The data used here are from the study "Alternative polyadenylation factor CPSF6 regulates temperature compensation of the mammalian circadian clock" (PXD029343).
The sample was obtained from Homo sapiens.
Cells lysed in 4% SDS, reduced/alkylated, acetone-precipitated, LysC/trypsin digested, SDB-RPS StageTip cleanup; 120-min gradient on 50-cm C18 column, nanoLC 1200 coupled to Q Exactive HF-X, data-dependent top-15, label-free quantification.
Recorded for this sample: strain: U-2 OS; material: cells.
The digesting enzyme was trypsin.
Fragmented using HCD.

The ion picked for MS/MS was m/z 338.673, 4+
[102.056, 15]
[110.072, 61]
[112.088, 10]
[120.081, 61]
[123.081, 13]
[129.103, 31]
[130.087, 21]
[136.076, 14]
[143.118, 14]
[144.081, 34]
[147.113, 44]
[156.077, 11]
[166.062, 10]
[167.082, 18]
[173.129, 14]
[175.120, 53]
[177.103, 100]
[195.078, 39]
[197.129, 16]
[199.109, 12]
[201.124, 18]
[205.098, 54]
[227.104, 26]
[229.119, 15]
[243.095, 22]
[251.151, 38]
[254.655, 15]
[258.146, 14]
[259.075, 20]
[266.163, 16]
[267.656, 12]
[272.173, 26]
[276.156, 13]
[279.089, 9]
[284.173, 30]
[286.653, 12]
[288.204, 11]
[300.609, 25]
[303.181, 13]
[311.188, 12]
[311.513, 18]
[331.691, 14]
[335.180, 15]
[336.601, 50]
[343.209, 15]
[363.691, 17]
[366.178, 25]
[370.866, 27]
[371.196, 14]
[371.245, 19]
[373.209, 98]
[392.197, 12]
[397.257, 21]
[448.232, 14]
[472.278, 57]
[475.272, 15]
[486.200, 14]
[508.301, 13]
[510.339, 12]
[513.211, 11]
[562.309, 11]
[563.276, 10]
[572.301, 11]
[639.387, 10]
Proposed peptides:
1. LHDM[Oxidation]LGPHM[Oxidation]LR (0.99)
Modified residues: oxidation on M4 and oxidation on M9
Molecular formula: C57H94N18O16S2
Calculated mass: 1350.6537 Da
Intensity explained: 21%
Backbone bonds with an ion: 8 of 10
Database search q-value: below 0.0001
Taxon: Homo sapiens
Residues whose order the peaks leave open: L1-H2, H8-M9
Peak annotations: {"175.120": "y1", "288.204": "y2", "572.301": "y4", "286.653": "y4(2+)", "335.180": "y5(2+)", "363.691": "y6(2+)", "251.151": "b2", "366.178": "b3", "513.211": "b4", "508.301": "y4-CH4SO", "254.655": "y4-CH4SO(2+)", "303.181": "y5-CH4SO(2+)", "331.691": "y6-CH4SO(2+)", "110.072": "imm H", "112.088": "imm R-NH3"}